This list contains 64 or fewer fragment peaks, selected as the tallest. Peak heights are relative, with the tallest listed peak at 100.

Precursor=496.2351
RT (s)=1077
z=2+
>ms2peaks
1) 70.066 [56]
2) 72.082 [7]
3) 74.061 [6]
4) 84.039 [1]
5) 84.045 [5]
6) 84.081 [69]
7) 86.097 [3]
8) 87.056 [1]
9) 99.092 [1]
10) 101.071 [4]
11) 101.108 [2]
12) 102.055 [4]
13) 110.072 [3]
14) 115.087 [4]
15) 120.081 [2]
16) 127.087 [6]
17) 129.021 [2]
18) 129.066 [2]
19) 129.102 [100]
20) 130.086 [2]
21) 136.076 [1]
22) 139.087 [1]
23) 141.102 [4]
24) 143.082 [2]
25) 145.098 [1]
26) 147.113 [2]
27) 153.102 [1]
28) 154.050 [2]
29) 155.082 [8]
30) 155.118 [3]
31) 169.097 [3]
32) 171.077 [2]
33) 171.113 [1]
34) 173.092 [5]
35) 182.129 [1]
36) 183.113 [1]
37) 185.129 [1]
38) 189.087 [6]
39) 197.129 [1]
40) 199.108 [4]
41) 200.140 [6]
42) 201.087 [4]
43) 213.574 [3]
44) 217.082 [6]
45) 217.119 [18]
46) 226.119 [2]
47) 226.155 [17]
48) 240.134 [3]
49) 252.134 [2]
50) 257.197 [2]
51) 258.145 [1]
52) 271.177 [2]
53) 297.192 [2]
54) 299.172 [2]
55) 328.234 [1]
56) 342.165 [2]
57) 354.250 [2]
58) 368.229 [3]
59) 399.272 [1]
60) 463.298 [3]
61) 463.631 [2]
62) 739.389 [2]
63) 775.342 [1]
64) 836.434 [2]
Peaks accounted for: 84.081 immonium K-NH3, 70.066 immonium P, 217.119 y2, 217.082 b2, 189.087 a2, 74.061 immonium T, 84.045 immonium E-H2O, 102.055 y1-H2O, 199.108 y2-H2O, 101.108 immonium K, 775.342 b7
Proposed peptide: SEEKAETPT, 0.25
Neutral mass: 990.456 Da

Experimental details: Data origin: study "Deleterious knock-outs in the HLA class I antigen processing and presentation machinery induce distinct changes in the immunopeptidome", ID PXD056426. Species: Homo sapiens. Proteolytic digestion was not part of the sample preparation. Fragmentation by HCD; spectra measured on Q Exactive HF.